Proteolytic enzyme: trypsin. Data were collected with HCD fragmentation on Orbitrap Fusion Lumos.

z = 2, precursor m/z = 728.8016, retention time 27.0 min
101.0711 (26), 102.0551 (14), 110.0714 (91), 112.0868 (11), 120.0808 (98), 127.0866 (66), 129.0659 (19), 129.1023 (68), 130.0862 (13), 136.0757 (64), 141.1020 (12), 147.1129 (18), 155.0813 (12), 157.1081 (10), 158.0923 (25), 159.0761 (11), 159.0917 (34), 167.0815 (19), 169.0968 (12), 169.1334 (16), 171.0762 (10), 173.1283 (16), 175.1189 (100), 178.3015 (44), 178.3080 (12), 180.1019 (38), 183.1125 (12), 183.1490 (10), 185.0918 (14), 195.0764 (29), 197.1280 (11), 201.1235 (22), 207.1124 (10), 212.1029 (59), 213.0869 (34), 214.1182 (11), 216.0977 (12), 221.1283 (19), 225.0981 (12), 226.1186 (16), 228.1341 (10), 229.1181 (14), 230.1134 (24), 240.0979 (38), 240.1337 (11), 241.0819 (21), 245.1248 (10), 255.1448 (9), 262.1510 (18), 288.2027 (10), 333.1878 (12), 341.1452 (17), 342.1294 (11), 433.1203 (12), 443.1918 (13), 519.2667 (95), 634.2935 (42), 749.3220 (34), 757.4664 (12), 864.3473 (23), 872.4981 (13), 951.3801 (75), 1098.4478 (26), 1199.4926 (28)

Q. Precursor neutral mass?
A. 1455.589 Da, calculated as (m/z − 1.00728) × 2.

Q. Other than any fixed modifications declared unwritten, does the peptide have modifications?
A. No reportable modification.

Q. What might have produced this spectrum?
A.
* QETFSDDDWASR (prob. 99%)

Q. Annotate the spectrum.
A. 101.0711 (a1); 102.0551 (Imm-E); 112.0868 (Imm-R-NH3); 120.0808 (Imm-F); 157.1081 (y1-H2O); 158.0923 (y1-NH3); 159.0761 (int AS); 159.0917 (Imm-W); 175.1189 (y1); 230.1134 (a2); 240.0979 (b2-H2O); 241.0819 (b2-NH3); 245.1248 (y2-NH3); 262.1510 (y2); 333.1878 (y3); 341.1452 (b3-H2O); 342.1294 (b3-NH3); 433.1203 (int SDDD); 519.2667 (y4); 634.2935 (y5); 749.3220 (y6); 864.3473 (y7); 951.3801 (y8); 1098.4478 (y9); 1199.4926 (y10)

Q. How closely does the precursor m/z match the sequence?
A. The expected m/z is 728.8024, making the error -1.1 ppm.